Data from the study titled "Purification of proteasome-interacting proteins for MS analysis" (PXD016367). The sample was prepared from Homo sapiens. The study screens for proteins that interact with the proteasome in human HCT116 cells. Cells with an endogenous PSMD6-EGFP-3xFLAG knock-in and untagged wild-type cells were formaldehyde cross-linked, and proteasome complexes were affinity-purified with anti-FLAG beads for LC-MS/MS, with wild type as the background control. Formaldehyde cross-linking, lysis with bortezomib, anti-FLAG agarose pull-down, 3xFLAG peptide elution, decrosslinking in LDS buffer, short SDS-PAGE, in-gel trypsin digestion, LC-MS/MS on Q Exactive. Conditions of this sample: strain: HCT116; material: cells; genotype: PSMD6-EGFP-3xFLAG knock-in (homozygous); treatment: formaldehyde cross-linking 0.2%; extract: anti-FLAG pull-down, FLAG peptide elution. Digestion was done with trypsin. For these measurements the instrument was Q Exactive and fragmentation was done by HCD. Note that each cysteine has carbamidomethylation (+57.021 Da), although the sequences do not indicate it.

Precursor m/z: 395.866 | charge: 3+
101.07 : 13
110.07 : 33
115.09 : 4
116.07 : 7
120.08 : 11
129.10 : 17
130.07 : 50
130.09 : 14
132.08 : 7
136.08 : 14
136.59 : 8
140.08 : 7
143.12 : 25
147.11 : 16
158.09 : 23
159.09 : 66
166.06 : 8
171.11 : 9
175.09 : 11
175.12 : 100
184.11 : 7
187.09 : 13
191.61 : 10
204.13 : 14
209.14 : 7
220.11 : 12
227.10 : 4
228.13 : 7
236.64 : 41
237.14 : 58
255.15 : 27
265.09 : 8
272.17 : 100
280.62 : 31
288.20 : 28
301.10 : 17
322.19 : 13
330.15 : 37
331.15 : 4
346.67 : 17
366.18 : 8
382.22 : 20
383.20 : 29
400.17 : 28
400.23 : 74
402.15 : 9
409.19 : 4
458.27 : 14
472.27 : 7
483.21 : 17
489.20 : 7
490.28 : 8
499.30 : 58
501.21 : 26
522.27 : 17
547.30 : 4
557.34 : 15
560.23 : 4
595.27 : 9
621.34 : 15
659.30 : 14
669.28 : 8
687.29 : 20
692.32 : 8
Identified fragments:
- 175.12: y(1)+ +R
- 272.17: y(2)+ +P
- 136.59: y(2)++
- 400.23: y(3)+ +Q
- 499.30: y(4)+ +V
- 237.14: b(2)+ +VH
- 400.17: b(3)+ +M[+31.9898]
- 501.21: b(4)+ +T
- 687.29: b(5)+ +W
- 158.09: y(1)-NH3+
- 255.15: y(2)-NH3+
- 382.22: y(3)-H2O+
- 383.20: y(3)-NH3+
- 483.21: b(4)-H2O+
- 669.28: b(5)-H2O+
- 209.14: a(2)+
- 659.30: a(5)+
- 228.13: internal-VQ
- 265.09: internal-M[+31.9898]T
- 301.10: internal-HM[+31.9898]
- 402.15: internal-HM[+31.9898]T
- 101.07: Q immonium
- 110.07: H immonium
- 159.09: W immonium
Proposed sequence: VHM[+31.9898]TWVQPR
Confidence: very likely, 90%
Mods: dioxidation on M3
Monoisotopic mass: 1184.5761 Da
Intensity explained: 58%
Backbone bonds with an ion: 7 of 8
Measured neutral mass: 1184.576 Da
Order not fixed by the main ion series: V1-H2